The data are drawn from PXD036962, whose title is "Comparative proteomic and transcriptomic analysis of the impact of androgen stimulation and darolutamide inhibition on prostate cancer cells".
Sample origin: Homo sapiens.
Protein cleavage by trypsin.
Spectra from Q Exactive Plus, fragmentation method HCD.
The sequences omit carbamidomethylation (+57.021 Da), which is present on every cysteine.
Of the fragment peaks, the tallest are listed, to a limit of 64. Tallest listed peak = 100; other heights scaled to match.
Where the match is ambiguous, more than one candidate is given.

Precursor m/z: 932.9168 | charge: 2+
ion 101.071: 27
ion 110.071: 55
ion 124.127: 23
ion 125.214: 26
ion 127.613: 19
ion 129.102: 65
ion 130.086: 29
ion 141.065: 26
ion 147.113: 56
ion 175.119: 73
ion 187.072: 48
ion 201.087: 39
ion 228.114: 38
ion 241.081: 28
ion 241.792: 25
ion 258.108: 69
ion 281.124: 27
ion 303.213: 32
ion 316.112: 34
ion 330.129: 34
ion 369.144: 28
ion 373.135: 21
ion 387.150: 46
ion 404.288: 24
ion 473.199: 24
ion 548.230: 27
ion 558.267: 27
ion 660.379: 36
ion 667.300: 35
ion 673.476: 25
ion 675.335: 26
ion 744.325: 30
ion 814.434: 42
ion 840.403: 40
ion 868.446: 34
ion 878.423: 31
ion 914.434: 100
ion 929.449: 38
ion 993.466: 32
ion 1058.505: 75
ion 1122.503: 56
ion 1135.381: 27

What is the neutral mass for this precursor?
1863.819 Da. Working: subtract the proton mass 1.00728 from the m/z, then multiply by 2.

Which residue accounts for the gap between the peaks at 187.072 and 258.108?
The peaks are 71.036 apart, matching alanine (A) with residue mass 71.037.

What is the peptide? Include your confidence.
ADAEENLEDAM(ox)EEVRK
Confidence in the match: 99%

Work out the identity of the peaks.
y9-CH4SO (1058.51); b3 (258.11); y1-H2O (129.10); y9 (1122.50); y1 (147.11); b2 (187.07); b4 (387.15); y5 (660.38); int AEE (330.13); int DAE (316.11); y2 (303.21); y8 (993.47); y7 (878.42); y1-NH3 (130.09); b4-H2O (369.14); y11^2 (675.34); int EEN (373.14)

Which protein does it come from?
G-protein coupled receptor-associated protein LMBRD2 (LMBRD2, Q68DH5), residues 238 to 253.

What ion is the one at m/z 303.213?
m/z 303.213 is due to y2, that is, the last 2 residues (RK), charge 1+.